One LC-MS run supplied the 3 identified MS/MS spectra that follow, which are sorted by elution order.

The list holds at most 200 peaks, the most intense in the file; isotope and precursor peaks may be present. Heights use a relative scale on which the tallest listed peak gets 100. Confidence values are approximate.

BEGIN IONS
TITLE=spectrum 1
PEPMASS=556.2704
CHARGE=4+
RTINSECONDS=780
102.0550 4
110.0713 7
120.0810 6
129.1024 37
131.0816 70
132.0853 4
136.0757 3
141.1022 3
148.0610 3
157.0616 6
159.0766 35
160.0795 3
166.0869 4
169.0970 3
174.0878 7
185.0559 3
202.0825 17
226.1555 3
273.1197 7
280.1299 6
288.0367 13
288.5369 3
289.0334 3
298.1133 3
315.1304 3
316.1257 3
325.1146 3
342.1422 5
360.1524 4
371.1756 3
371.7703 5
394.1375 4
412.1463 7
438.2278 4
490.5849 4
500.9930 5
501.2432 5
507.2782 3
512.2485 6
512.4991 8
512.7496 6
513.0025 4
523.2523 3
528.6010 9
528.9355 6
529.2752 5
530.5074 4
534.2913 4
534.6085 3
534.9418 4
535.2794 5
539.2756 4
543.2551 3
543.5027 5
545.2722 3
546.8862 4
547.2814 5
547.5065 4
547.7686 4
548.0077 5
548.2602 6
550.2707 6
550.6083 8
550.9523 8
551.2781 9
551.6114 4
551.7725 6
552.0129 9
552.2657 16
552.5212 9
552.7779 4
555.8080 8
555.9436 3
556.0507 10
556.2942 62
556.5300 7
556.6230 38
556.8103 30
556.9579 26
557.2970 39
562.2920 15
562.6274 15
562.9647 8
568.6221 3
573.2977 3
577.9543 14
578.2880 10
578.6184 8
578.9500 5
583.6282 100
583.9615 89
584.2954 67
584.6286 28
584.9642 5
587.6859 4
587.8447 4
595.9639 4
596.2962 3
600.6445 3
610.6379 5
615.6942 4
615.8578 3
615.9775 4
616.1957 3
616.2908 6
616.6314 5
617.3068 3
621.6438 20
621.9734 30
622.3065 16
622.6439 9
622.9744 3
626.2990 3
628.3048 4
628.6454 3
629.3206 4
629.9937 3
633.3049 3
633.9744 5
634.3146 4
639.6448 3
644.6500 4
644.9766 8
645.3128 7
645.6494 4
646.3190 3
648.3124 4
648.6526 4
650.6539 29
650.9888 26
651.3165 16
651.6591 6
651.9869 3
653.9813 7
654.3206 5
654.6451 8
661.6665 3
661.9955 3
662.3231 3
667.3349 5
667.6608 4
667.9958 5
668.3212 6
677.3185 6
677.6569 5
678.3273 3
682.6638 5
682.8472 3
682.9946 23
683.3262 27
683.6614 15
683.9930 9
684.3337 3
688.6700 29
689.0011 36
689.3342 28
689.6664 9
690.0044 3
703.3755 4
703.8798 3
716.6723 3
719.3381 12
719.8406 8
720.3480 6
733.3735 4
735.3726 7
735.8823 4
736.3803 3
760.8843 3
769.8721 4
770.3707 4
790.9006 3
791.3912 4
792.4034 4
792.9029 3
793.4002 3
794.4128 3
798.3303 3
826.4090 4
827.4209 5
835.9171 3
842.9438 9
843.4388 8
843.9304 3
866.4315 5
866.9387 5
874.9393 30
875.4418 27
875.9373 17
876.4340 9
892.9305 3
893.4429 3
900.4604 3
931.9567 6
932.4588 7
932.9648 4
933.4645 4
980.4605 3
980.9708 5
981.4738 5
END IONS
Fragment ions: 166.09 -> y1 +F; 280.13 -> y2 +N; 790.90 -> y13^2; 826.41 -> y14^2 +A; 551.28 -> y14^3; 874.94 -> y15^2 +P; 583.63 -> y15^3; 931.96 -> y16^2 +N; 621.64 -> y16^3; 650.65 -> y17^3 +S; 688.67 -> y18^3 +N; 159.08 -> b2 +SA; 273.12 -> b3 +N; 360.15 -> b4 +S; 648.31 -> b18^3; 794.41 -> y14-64^2; 842.94 -> y15-64^2; 866.43 -> y15-17^2; 342.14 -> b4-18; 548.26 -> b11-18^2; 131.08 -> a2; 551.77 -> p-18^4; 552.01 -> p-17^4; 141.10 -> int(PA-28); 169.10 -> int(PA); 174.09 -> int(NS-28); 202.08 -> int(NS); 298.11 -> int(NSN-18); 316.13 -> int(NSN); 102.06 -> imm E; 120.08 -> imm F; 132.09 -> a2 iso1; 160.08 -> b2 iso1; 551.61 -> y14^3 iso1; 552.27 -> p-17^4 iso1; 552.52 -> p-17^4 iso2; 583.96 -> y15^3 iso1; 584.30 -> y15^3 iso2; 584.63 -> y15^3 iso3; 621.97 -> y16^3 iso1; 622.31 -> y16^3 iso2; 622.64 -> y16^3 iso3; 648.65 -> b18^3 iso1; 650.99 -> y17^3 iso1; 689.00 -> y18^3 iso1; 689.33 -> y18^3 iso2; 689.67 -> y18^3 iso3; 843.44 -> y15-64^2 iso1; 866.94 -> y15-17^2 iso1; 875.44 -> y15^2 iso1; 875.94 -> y15^2 iso2; 876.43 -> y15^2 iso3; 932.46 -> y16^2 iso1; 932.96 -> y16^2 iso2; 933.46 -> y16^2 iso3
Rank 1: SANSNPAM[Oxidation]APRERKAGC[Carbamidomethyl]KNF (prob. 0.90)

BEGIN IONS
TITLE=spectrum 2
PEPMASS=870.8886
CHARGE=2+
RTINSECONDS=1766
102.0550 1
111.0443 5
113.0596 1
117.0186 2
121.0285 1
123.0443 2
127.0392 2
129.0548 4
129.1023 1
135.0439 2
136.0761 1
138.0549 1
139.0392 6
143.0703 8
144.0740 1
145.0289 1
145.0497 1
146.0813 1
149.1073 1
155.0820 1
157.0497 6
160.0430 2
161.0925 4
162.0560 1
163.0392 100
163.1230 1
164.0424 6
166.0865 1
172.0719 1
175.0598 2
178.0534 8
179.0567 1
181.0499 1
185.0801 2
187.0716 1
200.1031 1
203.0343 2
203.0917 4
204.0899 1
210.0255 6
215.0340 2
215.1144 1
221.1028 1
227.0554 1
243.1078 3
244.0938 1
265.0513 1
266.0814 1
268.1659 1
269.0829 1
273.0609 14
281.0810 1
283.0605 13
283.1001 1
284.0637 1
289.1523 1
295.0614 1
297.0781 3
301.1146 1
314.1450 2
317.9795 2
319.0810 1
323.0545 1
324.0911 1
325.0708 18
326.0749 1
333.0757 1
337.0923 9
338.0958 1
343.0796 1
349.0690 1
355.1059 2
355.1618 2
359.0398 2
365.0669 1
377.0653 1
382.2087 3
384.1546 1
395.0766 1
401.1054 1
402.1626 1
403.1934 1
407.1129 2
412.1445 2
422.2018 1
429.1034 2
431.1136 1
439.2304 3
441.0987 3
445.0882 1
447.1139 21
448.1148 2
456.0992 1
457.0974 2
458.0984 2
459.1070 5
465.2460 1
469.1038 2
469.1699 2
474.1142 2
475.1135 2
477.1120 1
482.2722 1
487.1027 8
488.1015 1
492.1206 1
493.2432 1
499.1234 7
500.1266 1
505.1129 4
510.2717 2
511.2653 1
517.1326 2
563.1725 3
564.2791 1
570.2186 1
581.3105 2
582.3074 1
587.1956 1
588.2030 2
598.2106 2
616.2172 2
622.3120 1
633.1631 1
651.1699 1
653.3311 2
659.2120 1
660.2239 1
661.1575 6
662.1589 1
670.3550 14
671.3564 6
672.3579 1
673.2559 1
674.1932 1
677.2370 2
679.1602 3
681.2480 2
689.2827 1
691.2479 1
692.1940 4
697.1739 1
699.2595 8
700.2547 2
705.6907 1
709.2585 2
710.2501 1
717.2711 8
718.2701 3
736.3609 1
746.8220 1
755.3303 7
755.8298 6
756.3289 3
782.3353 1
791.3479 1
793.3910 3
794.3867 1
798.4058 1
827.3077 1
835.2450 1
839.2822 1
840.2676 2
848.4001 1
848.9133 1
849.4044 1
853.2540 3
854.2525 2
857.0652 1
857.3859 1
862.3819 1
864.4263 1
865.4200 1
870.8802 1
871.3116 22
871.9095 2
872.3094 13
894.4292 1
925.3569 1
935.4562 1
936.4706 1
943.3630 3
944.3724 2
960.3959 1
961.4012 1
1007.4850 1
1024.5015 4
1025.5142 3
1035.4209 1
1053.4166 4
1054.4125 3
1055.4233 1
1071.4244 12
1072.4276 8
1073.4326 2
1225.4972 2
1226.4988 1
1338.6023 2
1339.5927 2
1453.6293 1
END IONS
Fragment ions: 161.09 -> y2 +AA; 289.15 -> y4 +GA; 403.19 -> y5 +N; 670.36 -> y8 +PGL; 798.41 -> y9 +Q; 1024.50 -> y11 +PE; 187.07 -> b2 +EG; 616.22 -> b7; 717.27 -> b8 +T; 943.36 -> b10 +PE; 1071.42 -> b11 +Q; 1225.50 -> b13 +PG; 653.33 -> y8-17; 1007.49 -> y11-17; 412.14 -> b5-18; 469.17 -> b6-18; 598.21 -> b7-18; 699.26 -> b8-18; 925.36 -> b10-18; 1053.42 -> b11-18; 102.06 -> a1; 862.38 -> p-17^2; 671.36 -> y8 iso1; 672.36 -> y8 iso2; 718.27 -> b8 iso1; 944.37 -> b10 iso1; 1054.41 -> b11-18 iso1; 1055.42 -> b11-18 iso2; 1072.43 -> b11 iso1; 1073.43 -> b11 iso2; 1226.50 -> b13 iso1
Rank 1: EGEGGGETPEQPGLNGAAA (prob. 0.90)

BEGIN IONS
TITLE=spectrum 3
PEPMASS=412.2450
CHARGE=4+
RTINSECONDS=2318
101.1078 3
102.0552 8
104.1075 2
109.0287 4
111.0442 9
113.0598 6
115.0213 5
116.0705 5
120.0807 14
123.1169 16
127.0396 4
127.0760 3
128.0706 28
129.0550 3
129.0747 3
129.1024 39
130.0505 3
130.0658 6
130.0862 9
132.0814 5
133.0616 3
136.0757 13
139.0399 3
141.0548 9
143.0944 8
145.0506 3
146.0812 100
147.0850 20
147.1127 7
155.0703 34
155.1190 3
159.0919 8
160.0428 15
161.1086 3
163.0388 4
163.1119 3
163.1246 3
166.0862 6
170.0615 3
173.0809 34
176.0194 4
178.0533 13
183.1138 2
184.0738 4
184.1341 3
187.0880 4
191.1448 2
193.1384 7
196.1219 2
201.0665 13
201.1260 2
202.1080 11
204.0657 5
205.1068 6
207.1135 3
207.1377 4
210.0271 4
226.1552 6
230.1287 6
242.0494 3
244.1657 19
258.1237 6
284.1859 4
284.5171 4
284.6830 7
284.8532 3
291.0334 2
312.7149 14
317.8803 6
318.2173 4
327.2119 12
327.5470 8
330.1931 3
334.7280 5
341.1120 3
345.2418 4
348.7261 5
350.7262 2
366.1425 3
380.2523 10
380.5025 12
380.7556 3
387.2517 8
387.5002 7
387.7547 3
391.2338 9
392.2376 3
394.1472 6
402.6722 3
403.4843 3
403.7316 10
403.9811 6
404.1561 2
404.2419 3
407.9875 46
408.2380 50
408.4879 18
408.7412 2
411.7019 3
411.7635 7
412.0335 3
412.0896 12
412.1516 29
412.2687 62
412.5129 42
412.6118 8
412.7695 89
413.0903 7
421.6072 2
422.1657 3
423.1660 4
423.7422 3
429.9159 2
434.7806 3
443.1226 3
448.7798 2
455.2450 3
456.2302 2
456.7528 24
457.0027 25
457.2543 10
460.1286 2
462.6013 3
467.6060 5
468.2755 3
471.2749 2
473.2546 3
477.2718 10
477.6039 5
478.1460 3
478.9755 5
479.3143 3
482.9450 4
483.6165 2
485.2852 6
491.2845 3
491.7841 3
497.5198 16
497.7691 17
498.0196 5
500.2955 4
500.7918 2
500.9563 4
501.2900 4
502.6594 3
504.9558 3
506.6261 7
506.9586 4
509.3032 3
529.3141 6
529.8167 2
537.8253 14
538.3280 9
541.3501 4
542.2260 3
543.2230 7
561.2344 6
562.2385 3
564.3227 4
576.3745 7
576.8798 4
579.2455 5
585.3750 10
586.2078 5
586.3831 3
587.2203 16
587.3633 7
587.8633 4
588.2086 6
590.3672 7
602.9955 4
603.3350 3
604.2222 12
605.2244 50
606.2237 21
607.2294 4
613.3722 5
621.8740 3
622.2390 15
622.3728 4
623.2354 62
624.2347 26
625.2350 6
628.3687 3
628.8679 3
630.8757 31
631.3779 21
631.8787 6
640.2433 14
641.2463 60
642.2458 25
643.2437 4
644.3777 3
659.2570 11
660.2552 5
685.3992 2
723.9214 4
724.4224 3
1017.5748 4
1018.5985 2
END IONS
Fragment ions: 147.11 -> y1 +K; 244.17 -> y2 +P; 391.23 -> y3 +F; 196.12 -> y3^2; 537.83 -> y9^2; 587.36 -> y10^2 +V; 630.88 -> y11^2 +S; 723.92 -> y12^2 +W; 482.95 -> y12^3; 506.63 -> y13^3 +A; 473.25 -> b4; 500.30 -> b9^2; 564.32 -> b10^2 +Q; 628.37 -> b11^2 +K; 468.28 -> b12^3 +F; 129.10 -> y1-18; 130.09 -> y1-17; 226.16 -> y2-18; 529.31 -> y9-17^2; 621.87 -> y11-18^2; 183.11 -> b2-17; 455.25 -> b4-18; 456.23 -> b4-17; 491.28 -> b9-18^2; 101.11 -> a1; 407.99 -> p-17^4; 120.08 -> imm F; 159.09 -> imm W; 392.24 -> y3 iso1; 408.24 -> p-17^4 iso1; 408.49 -> p-17^4 iso2; 408.74 -> p-17^4 iso3; 491.78 -> b9-18^2 iso1; 506.96 -> y13^3 iso1; 529.82 -> y9-17^2 iso1; 538.33 -> y9^2 iso1; 587.86 -> y10^2 iso1; 628.87 -> b11^2 iso1; 631.38 -> y11^2 iso1; 631.88 -> y11^2 iso2; 724.42 -> y12^2 iso1
Rank 1: KAWSVARLSQKFPK (prob. 0.99)

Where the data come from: Sample source (organism): Homo sapiens. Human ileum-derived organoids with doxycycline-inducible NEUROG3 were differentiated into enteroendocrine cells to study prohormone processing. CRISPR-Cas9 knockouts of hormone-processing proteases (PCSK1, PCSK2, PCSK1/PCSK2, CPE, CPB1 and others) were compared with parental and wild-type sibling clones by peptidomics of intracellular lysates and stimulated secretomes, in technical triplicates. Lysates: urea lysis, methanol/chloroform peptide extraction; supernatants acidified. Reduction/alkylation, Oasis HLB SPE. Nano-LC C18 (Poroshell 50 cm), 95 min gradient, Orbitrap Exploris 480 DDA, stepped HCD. The sample: genotype: CPE knockout. A protease was not used on the sample before the peptides were measured. Data acquired on Orbitrap Exploris 480.